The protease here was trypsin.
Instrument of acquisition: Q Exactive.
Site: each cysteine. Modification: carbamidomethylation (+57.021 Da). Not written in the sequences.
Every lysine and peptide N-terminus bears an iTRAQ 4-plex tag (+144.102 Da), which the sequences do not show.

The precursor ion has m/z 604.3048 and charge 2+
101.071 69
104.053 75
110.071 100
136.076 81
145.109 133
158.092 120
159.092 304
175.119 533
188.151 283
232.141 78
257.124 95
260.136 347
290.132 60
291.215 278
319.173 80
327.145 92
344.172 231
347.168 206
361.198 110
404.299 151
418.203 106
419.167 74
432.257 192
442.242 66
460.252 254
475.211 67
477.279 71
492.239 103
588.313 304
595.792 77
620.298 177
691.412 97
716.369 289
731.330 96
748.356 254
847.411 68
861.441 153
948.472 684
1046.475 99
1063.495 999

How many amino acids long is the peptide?
Residue count: 8.

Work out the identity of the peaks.
175.119 y1 +R | 361.198 y2 +W | 492.239 y3 +M | 620.298 y4 +Q | 748.356 y5 +Q | 861.441 y6 +L | 948.472 y7 +S | 260.136 b1 +D | 347.168 b2 +S | 460.252 b3 +L | 588.313 b4 +Q | 716.369 b5 +Q | 847.411 b6 +M | 158.092 y1-NH3 | 344.172 y2-NH3 | 475.211 y3-NH3 | 731.330 y5-NH3 | 442.242 b3-H2O | 232.141 a1 | 319.173 a2 | 432.257 a3 | 595.792 p-NH3++ | 257.124 internal-QQ | 101.071 immonium Q | 104.053 immonium M | 159.092 immonium W | 145.109 intact tag

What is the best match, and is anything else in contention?
DSLQQMWR (confidence 99%)

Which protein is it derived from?
Transmembrane protein 177 (Tmem177, Q8BPE4), residues 296 to 303.

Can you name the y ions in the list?
y1, y2, y3, y4, y5, y6 and y7.

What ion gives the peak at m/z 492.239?
The peak at m/z 492.239 belongs to y3, i.e. the last 3 residues (MWR), charge 1+.

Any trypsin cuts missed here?
None.